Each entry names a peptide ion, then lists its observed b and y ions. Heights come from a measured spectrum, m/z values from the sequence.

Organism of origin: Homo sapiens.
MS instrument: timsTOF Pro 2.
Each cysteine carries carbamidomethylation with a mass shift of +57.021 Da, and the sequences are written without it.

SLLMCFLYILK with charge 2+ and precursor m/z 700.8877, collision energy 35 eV
201.123,0.58 (b2)
314.207,0.45 (b3)
373.281,0.47 (y3)
536.344,0.35 (y4)
649.428,0.65 (y5)
796.497,0.62 (y6)
956.527,0.14 (y7)
1087.568,1.00 (y8)
1200.652,0.59 (y9)

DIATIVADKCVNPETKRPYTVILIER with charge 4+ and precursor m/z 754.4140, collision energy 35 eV
229.118,0.44 (b2)
300.155,1.00 (b3)
401.203,0.48 (b4)
514.287,0.77 (b5)
530.330,0.19 (y4)
613.356,0.46 (b6)
630.377,0.62 (y10++)
643.414,0.75 (y5)
684.393,0.46 (b7)
694.425,0.46 (y11++)
744.948,0.88 (y12++)
915.018,0.46 (y15++)
964.552,0.90 (y16++)
1108.615,0.88 (y18++)

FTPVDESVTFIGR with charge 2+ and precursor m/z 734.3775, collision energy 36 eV
232.140,0.45 (y2)
249.123,0.24 (b2)
345.224,0.43 (y3)
445.245,0.30 (b4)
492.293,0.43 (y4)
560.271,0.37 (b5)
593.341,1.00 (y5)
689.314,0.40 (b6)
692.409,0.47 (y6)
779.441,0.40 (y7)
908.484,0.18 (y8)
1023.511,0.77 (y9)
1122.579,0.10 (y10)
1219.632,0.46 (y11)

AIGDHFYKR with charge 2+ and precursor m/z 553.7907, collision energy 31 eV
466.277,0.41 (y3)
613.346,1.00 (y4)
641.304,0.53 (b6)
750.405,0.41 (y5)
865.432,0.71 (y6)
922.453,0.67 (y7)

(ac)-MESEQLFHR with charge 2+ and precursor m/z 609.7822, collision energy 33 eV
303.101,0.12 (b2)
312.178,1.00 (y2)
390.133,0.52 (b3)
459.246,0.94 (y3)
572.330,0.53 (y4)
647.234,0.62 (b5)
700.389,0.45 (y5)
829.432,0.45 (y6)
916.464,0.47 (y7)
1045.506,0.42 (y8)

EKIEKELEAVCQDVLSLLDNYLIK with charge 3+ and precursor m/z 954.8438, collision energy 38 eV
258.145,0.31 (b2)
260.197,0.36 (y2)
373.281,0.49 (y3)
496.295,0.64 (y8++)
500.271,0.34 (b4)
535.790,0.59 (b9++)
536.344,0.33 (y4)
585.324,0.69 (b10++)
596.353,0.44 (y10++)
628.366,0.44 (b5)
650.387,0.67 (y5)
665.340,0.56 (b11++)
729.369,0.51 (b12++)
765.414,0.36 (y6)
767.430,0.73 (y13++)
786.882,0.69 (b13++)
836.417,0.27 (b14++)
847.445,0.84 (y14++)
870.493,0.66 (b7)
878.498,0.96 (y7)
892.959,0.15 (b15++)
936.475,0.84 (b16++)
991.582,0.12 (y8)
993.017,0.84 (b17++)
997.019,0.12 (y17++)
999.536,0.45 (b8)
1049.559,0.44 (b18++)
1070.573,0.56 (b9)
1078.614,0.49 (y9)
1107.072,0.34 (b19++)
1169.641,0.13 (b10)
1191.698,1.00 (y10)
1245.625,0.85 (b21++)
1246.651,0.27 (y21++)
1290.767,0.26 (y11)
1302.167,0.59 (b22++)
1303.193,0.13 (y22++)
1329.672,0.26 (b11)
1358.709,0.45 (b23++)
1405.794,0.62 (y12)
1533.852,0.31 (y13)
1693.883,0.26 (y14)

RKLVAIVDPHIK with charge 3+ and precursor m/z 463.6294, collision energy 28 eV
398.287,0.85 (b3)
494.309,0.28 (y4)
568.393,0.55 (b5)
681.477,0.43 (b6)
821.488,1.00 (y7)

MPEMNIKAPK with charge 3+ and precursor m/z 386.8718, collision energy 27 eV
244.166,0.81 (y2)
315.203,1.00 (y3)
358.143,0.78 (b3)
443.298,0.17 (y4)
603.227,0.36 (b5)
670.425,0.40 (y6)
716.311,0.21 (b6)
801.465,0.35 (y7)
930.508,0.16 (y8)

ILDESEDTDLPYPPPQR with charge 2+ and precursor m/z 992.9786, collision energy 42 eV
342.202,0.20 (b3)
400.230,0.09 (y3)
471.245,0.45 (b4)
497.283,0.35 (y4)
594.336,1.00 (y5)
687.320,0.41 (b6)
757.399,0.55 (y6)
802.346,0.10 (b7)
854.452,0.71 (y7)
903.394,0.26 (b8)
967.536,0.26 (y8)
1018.421,0.54 (b9)
1082.563,0.24 (y9)
1131.505,0.23 (b10)
1183.611,0.10 (y10)
1298.638,0.23 (y11)
1391.621,0.21 (b12)
1427.680,0.40 (y12)
1488.674,0.19 (b13)
1514.712,0.30 (y13)

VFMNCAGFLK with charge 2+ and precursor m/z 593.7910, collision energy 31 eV
464.287,0.19 (y4)
535.324,0.95 (y5)
695.354,1.00 (y6)
809.397,0.90 (y7)
927.385,1.00 (b8)
940.438,0.45 (y8)
1087.506,0.22 (y9)

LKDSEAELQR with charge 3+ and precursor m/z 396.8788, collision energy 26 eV
303.178,0.55 (y2)
357.213,0.52 (b3)
416.262,0.89 (y3)
545.304,0.48 (y4)
573.288,0.70 (b5)
616.341,1.00 (y5)

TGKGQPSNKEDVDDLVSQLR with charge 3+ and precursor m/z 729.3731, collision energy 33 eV
472.251,0.57 (b5)
503.294,0.21 (y4)
569.304,0.27 (b6)
571.775,0.42 (b11++)
580.301,0.12 (y10++)
602.362,0.61 (y5)
621.310,0.29 (b12++)
678.823,0.45 (b13++)
708.870,0.22 (y12++)
736.337,0.59 (b14++)
770.379,0.20 (b8)
792.879,0.54 (b15++)
842.413,0.18 (b16++)
857.934,1.00 (y15++)
898.474,0.42 (b9)
945.500,0.34 (y8)
1006.500,0.59 (b19++)
1014.521,0.41 (y18++)
1241.612,0.10 (b12)
1416.733,0.28 (y12)

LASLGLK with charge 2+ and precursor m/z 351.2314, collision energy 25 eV
260.197,1.00 (y2)
317.218,0.26 (y3)
430.302,0.56 (y4)
517.334,0.51 (y5)
588.372,0.53 (y6)